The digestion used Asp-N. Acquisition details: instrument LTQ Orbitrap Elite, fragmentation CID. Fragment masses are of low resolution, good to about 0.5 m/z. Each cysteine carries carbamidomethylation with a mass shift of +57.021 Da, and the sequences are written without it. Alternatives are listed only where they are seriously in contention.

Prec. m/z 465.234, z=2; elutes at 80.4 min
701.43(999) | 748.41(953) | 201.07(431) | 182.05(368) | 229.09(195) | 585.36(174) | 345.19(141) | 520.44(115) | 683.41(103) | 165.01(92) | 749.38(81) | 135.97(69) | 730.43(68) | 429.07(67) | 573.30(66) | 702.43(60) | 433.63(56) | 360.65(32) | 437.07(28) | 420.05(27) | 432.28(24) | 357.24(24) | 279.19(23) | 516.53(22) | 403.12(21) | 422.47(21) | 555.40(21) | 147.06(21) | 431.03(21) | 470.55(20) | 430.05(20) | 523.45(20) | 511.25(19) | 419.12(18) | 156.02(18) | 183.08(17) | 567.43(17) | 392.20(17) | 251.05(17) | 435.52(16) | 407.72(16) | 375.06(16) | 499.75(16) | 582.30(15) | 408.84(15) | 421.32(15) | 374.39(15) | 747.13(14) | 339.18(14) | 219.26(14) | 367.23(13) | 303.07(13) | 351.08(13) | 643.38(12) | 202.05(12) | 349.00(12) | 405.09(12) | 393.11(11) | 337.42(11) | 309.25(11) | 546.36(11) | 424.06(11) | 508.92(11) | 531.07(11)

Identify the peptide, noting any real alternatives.
DIKLDYY
Probability correct: 0.99
Runners-up: none found

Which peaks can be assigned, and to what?
135.97 is imm. Y, 165.01 is y(1)-NH3+, 182.05 is y(1)+, 201.07 is a(2)+, 229.09 is b(2)+, 345.19 is y(2)+, 357.24 is b(3)+, 555.40 is y(4)-H2O+, 573.30 is y(4)+, 585.36 is b(5)+, 683.41 is y(5)-H2O+, 701.43 is y(5)+, 702.43 is y(5)+ M+1, 730.43 is b(6)-H2O+, 748.41 is b(6)+, 749.38 is b(6)+ M+1